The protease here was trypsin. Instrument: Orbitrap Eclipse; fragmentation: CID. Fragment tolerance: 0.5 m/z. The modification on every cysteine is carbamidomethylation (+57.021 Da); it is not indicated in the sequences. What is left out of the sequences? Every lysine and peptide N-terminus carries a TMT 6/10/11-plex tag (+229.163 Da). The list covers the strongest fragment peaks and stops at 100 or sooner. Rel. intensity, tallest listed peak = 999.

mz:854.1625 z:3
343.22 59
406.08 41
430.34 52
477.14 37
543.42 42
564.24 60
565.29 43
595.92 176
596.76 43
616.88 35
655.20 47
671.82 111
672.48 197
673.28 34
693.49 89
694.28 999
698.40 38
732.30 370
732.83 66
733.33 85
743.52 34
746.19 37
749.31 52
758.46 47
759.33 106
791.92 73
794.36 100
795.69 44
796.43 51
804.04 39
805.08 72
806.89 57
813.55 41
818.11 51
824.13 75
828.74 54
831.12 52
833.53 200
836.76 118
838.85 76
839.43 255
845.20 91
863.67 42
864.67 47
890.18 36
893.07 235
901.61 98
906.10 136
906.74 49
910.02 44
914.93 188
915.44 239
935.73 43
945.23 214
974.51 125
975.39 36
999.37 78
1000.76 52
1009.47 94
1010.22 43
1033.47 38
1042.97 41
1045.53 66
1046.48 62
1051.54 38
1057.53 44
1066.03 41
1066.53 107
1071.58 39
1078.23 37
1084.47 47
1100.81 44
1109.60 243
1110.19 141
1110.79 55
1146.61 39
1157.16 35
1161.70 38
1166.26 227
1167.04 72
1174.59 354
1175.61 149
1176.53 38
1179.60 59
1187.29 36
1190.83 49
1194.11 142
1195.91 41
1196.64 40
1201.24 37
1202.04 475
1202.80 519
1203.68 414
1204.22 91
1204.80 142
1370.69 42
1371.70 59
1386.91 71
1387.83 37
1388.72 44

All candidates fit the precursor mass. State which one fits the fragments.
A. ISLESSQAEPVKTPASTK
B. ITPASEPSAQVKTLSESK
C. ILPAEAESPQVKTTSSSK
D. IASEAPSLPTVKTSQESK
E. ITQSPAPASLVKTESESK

Select A (ISLESSQAEPVKTPASTK).

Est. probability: 0.99
Explained peaks: 564.24 y3+, 732.30 y5+, 833.53 y6+, 1190.83 y7+, 1386.91 y9+, 694.28 y9++, 758.46 y10++, 794.36 y11++, 901.61 y13++, 945.23 y14++, 1009.47 y15++, 1066.53 y16++, 1109.60 y17++, 343.22 b1+, 430.34 b2+, 543.42 b3+, 672.48 b4+, 759.33 b5+, 974.51 b7+, 1045.53 b8+, 1174.59 b9+, 1370.69 b11+, 864.67 b12++, 915.44 b13++, 906.10 b13-H2O++, 673.28 b4+ M+1, 975.39 b7+ M+1, 1175.61 b9+ M+1, 1387.83 y9+ M+1